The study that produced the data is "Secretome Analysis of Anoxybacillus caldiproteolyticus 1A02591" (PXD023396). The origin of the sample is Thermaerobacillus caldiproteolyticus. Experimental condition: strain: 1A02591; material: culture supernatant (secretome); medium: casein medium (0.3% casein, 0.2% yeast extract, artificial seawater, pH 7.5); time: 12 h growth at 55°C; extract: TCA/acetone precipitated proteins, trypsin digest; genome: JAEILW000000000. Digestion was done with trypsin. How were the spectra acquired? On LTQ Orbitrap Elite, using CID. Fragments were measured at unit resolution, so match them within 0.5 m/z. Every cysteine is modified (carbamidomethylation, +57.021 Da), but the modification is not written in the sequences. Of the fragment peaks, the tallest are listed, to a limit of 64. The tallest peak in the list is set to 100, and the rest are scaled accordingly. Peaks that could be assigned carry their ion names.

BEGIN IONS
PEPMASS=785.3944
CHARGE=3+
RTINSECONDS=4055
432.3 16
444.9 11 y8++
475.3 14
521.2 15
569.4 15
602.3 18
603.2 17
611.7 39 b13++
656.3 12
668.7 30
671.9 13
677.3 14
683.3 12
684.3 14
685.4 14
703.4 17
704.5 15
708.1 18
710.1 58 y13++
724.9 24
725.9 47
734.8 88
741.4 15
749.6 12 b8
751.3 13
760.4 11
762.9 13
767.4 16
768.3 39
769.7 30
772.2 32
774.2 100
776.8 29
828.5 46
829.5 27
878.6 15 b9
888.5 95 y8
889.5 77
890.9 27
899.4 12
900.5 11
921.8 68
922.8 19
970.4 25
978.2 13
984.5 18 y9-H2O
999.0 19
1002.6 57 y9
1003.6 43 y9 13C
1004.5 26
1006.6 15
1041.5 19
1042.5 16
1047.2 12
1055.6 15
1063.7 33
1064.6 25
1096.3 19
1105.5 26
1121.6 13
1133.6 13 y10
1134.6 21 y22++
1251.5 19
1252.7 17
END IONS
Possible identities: {"SIGAHAVIEGGQTMNPSTEDIVK": "90%"}
Chemical formula: C99H164N28O36S | Calculated mass: 2353.1584 Da | Error: +1.3 ppm | Intensity explained: 23% | Backbone bonds with an ion: 7 of 22 | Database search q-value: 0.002 | From protein: DhaL domain-containing protein (HNR31_000802, A0A7V9Z4Q5) | Location: 360-382 | Species: Thermaerobacillus caldiproteolyticus | Observed mass: 2353.161 Da